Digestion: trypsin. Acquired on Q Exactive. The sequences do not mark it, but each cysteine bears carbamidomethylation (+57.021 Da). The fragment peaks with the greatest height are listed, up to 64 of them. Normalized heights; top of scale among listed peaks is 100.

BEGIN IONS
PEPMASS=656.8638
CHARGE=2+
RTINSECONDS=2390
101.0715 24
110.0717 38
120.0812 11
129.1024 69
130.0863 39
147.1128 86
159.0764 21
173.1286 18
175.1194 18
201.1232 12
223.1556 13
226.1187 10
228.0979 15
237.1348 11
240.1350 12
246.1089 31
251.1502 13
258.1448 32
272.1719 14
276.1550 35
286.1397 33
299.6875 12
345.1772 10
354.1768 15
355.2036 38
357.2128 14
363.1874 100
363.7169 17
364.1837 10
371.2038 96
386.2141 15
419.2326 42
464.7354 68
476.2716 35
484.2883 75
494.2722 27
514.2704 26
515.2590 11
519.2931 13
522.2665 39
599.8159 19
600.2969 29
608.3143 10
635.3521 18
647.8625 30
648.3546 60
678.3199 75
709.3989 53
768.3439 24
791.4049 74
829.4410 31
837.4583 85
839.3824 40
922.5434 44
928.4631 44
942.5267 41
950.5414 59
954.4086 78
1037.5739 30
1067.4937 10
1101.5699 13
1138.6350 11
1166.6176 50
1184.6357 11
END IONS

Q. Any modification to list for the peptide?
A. No.

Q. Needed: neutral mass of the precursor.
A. M = (m/z − 1.00728) × 2 = 1311.713 Da.

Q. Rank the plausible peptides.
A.
#1 RVDLPQQISEK, 99%

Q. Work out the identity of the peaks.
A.
y1: 147.1128
y2: 276.1550
y3: 363.1874
y4: 476.2716
y7: 829.4410
y8: 942.5267
b3: 371.2038
b4: 484.2883
b6: 709.3989
b6(2+): 355.2036
b7: 837.4583
b7(2+): 419.2326
b8: 950.5414
b9: 1037.5739
b9(2+): 519.2931
b10: 1166.6176
y1-18: 129.1024
y1-17: 130.0863
y2-18: 258.1448
y3-18: 345.1772
b3-17: 354.1768
a8: 922.5434
prec-18(2+): 647.8625
prec-17(2+): 648.3546
int. IS-28: 173.1286
int. IS: 201.1232
int. PQ: 226.1187
Q immonium: 101.0715

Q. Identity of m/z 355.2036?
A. The peak at m/z 355.2036 is b6(2+): the first 6 residues (RVDLPQ), charge 2+.

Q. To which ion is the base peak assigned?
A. The peak at m/z 363.1874 comes from y3, that is, the last 3 residues (SEK), charge 1+.

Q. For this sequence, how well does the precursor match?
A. The m/z calculates to 656.8646, so the error is -1.2 ppm.

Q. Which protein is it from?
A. Protein HflC (LMG27198_26030, A0A9W6GV47, Methylocystis echinoides), residues 172 to 182 (not unique: other genes encoding it, 1).